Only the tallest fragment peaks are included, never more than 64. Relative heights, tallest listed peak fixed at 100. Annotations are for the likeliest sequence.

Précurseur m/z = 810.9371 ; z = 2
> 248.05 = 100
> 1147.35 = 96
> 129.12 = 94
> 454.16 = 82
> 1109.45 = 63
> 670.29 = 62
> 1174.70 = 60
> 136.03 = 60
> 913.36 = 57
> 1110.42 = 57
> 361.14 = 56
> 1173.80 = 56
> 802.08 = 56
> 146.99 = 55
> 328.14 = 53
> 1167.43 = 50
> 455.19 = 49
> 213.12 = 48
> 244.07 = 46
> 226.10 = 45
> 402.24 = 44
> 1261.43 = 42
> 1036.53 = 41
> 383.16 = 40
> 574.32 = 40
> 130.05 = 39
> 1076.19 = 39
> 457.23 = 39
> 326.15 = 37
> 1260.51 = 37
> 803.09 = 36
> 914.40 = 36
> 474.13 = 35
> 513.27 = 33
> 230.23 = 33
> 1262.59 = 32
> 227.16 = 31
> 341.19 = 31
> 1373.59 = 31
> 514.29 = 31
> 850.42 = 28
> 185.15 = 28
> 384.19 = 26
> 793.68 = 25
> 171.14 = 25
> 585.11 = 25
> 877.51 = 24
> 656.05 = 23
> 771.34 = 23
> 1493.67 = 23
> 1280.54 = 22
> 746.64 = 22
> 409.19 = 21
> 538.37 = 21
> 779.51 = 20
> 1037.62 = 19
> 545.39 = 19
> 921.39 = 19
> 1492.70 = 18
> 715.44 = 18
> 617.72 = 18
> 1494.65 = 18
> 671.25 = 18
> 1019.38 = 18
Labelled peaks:
146.99 y1
248.05 y2
361.14 y3
474.13 y4
545.39 y5
779.51 y7
850.42 y8
1036.53 y10
1167.43 y11
1280.54 y12
1492.70 y14
226.10 b2
341.19 b3
454.16 b4
585.11 b5
771.34 b7
913.36 b9
1147.35 b11
574.32 b11^2
1260.51 b12
1373.59 b13
1019.38 y10-NH3
457.23 b9^2 or y4-NH3
802.08 prec-H2O^2
136.03 imm(Y)
914.40 b9 isotope
1037.62 y10 isotope
Best match: KPDIMADAAYAILTK
Confidence in the match: near certain, 99%
Runners-up: none
Elemental formula: C73H121N17O22S; Theoretical neutral mass: 1619.8593 Da; Error: +0.2 ppm; Share of listed intensity explained: 46%; Cleavages seen: 13 of 14; From protein: Hydroxysteroid dehydrogenase-like protein 2 (hsdl2, Q6PAY8); Position in protein: 220-234; Order taken from the database: A6-D7

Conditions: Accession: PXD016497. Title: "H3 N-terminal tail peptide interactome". Species sampled: Xenopus laevis. Conditions of this sample: material: egg extract; extract: biotinylated H3.3 N-terminal tail peptide pull-down, streptavidin beads. Digestion of the proteins employed trypsin. Fragmentation: HCD; instrument: Orbitrap Fusion. Low-resolution MS/MS; allow 0.5 m/z on fragment masses.